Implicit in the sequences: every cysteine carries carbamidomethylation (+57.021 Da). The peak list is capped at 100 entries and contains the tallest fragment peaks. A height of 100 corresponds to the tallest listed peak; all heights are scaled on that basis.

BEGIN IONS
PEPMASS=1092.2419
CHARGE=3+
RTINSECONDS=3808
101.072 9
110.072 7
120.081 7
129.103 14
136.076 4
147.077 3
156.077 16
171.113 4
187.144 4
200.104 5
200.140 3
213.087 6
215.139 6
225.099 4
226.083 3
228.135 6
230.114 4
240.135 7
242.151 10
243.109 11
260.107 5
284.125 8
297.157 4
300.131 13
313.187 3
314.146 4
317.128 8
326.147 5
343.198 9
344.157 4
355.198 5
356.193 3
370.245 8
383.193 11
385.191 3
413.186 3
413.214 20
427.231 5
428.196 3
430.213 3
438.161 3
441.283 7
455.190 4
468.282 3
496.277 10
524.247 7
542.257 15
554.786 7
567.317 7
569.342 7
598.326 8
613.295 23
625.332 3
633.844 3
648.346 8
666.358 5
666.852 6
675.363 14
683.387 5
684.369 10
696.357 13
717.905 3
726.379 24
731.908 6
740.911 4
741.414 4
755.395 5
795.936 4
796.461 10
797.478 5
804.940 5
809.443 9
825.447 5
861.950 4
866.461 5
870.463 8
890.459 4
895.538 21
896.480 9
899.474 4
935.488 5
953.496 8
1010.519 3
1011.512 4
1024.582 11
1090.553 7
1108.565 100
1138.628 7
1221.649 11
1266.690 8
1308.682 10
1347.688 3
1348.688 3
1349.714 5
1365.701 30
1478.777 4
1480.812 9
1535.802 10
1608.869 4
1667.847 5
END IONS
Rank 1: KQIAQNLVENGATLQMGIGSIPDAVLAELGSH (confidence 99%)
Bonds covered: 29 of 31
Neutral mass: 3273.704 Da
Order taken from the database: K1-I3
Fragment ions: y1 156.077; y2 243.109; y3 300.131; y4 413.214; y5 542.257; y6 613.295; y7 726.379; y8 825.447; y9 896.480; y10 1011.512; y11 1108.565; y11²⁺ 554.786; y12 1221.649; y13 1308.682; y14 1365.701; y15 1478.777; y16 1535.802; b3 370.245; b4 441.283; b5 569.342; b6 683.387; b7 796.461; b8 895.538; b9 1024.582; b10 1138.628; b11²⁺ 598.326; b12 1266.690; b12²⁺ 633.844; b13²⁺ 684.369; b14 1480.812; b14²⁺ 740.911; b15 1608.869; b15²⁺ 804.940; b16²⁺ 870.463; y2-H2O 225.099; y5-H2O 524.247; y11-H2O 1090.553; y14-H2O 1347.688; b2-NH3 240.135; b6-NH3 666.358; b12-NH3²⁺ 625.332; b13-H2O 1349.714; b13-H2O²⁺ 675.363; b14-H2O²⁺ 731.908; b15-H2O²⁺ 795.936; b16-NH3²⁺ 861.950; b17-NH3²⁺ 890.459; internal GI 171.113; internal TL-CO 187.144; internal AQ 200.104; internal NL-CO 200.140; internal PD 213.087; internal TL 215.139; internal NL 228.135; internal GAT 230.114; internal QI 242.151; internal QM 260.107; internal PDA 284.125; internal QIA 313.187; internal AQN 314.146; internal QMG 317.128; internal TLQ 343.198; internal NGAT 344.157; internal GSIP 355.198; internal QNL 356.193; internal PDAV 383.193; internal IAQN 427.231; internal LQMG 430.213; internal PDAVL 496.277; internal PDAVLA 567.317; immonium Q 101.072; immonium H 110.072; b14²⁺ M+1 741.414; y14-H2O M+1 1348.688

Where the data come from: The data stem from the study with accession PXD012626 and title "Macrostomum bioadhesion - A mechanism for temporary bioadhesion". The specimen is from Macrostomum lignano. Sample conditions: strain: DV1; material: tail tissue; extract: deglycosylated. Enzyme used for proteolysis: Lys-N. Setup: Q Exactive, HCD.